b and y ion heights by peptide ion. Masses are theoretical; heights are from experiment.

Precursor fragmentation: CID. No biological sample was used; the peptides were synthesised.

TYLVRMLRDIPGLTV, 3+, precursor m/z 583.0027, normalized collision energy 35
219.134 6 y2
265.118 1 b2
317.190 1 b5^2
332.218 1 y3
378.202 1 b3
389.239 1 y4
439.252 1 b7^2
477.271 1 b4
486.292 4 y5
492.298 1 y9^2
517.302 1 b8^2
557.818 1 y10^2
574.816 4 b9^2
599.376 1 y6
631.358 19 b10^2
633.372 1 b5
635.869 1 y11^2
679.884 1 b11^2
685.403 1 y12^2
708.395 9 b12^2
714.403 1 y7
741.945 9 y13^2
764.937 92 b13^2
815.461 100 b14^2
823.477 1 y14^2
870.504 1 y8
877.496 1 b7
983.588 1 y9
1033.598 1 b8
1148.625 1 b9

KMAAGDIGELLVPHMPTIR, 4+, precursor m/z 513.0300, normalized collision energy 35
166.094 1 b3^2
175.119 3 y1
195.129 2 y3^2
230.123 1 b5^2
252.139 1 y6^3
260.143 2 b2
284.490 2 y7^3
287.636 1 b6^2
288.203 2 y2
309.176 1 y5^2
331.180 2 b3
344.178 9 b7^2
355.208 2 y9^3
372.689 8 b8^2
377.705 8 y6^2
389.251 1 y3
392.902 26 y10^3
402.217 4 b4
426.231 83 y7^2
435.916 8 y11^3
437.210 30 b9^2
454.924 41 y12^3
459.238 6 b5
475.766 69 y8^2
478.259 10 b14^3
486.303 8 y4
492.618 10 y13^3
493.752 65 b10^2
532.308 100 y9^2
550.294 44 b11^2
554.290 2 b16^3
573.647 4 y16^3
574.265 31 b6
588.850 80 y10^2
597.326 6 y17^3
599.829 21 b12^2
617.344 6 y5
625.667 3 b18^3
653.371 29 y11^2
681.882 80 y12^2
687.349 24 b7
716.884 1 b14^2
738.424 2 y13^2
744.371 7 b8
754.403 1 y6
782.405 2 b15^2
824.448 1 y15^2
830.931 1 b16^2
851.456 6 y7
873.413 16 b9
881.455 1 b17^2
895.485 1 y17^2
950.524 1 y8
961.005 1 y18^2
986.498 5 b10
1063.608 1 y9
1099.582 1 b11

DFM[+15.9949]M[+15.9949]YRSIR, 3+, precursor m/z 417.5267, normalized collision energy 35
175.119 6 y1
188.121 1 y3^2
263.103 9 b2
266.172 5 y4^2
288.203 2 y2
347.703 11 y5^2
375.235 7 y3
410.138 1 b3
421.221 7 y6^2
438.673 2 b6^2
482.189 2 b7^2
494.739 100 y7^2
531.336 1 y4
538.731 1 b8^2
557.173 1 b4
568.273 3 y8^2
694.399 1 y5
720.237 1 b5
876.338 1 b6
988.470 1 y7

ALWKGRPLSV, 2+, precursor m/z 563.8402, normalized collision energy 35
185.128 4 b2
205.118 3 y2
286.182 1 y5^2
318.202 33 y3
371.208 8 b3
378.740 6 y7^2
405.243 1 b7^2
415.255 7 y4
461.785 8 b8^2
471.780 92 y8^2
499.303 3 b4
505.301 21 b9^2
528.322 13 y9^2
556.324 1 b5
571.356 3 y5
628.378 100 y6
712.425 10 b6
756.473 41 y7
809.478 1 b7
922.562 2 b8
942.552 14 y8
1009.594 1 b9

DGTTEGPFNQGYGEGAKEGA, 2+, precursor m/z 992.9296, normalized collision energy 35
375.151 2 b4
404.214 19 y4
475.251 5 y5
504.194 7 b5
532.273 34 y6
561.215 5 b6
658.268 4 b7
661.315 11 y7
664.299 4 y13^2
712.826 16 y14^2
718.337 77 y8
741.336 39 y15^2
805.858 29 y16^2
855.374 4 b17^2
856.382 35 y17^2
881.400 26 y9
906.905 13 y18^2
919.895 63 b18^2
935.416 71 y19^2
938.421 95 y10
948.406 100 b19^2
1047.438 22 b10
1066.480 23 y11
1104.459 4 b11
1180.523 48 y12
1267.523 28 b12
1324.544 4 b13
1327.591 6 y13
1424.644 37 y14
1453.587 23 b14
1481.666 90 y15
1510.608 3 b15
1581.645 21 b16
1610.708 6 y16
1709.740 2 b17
1711.756 1 y17
1812.803 1 y18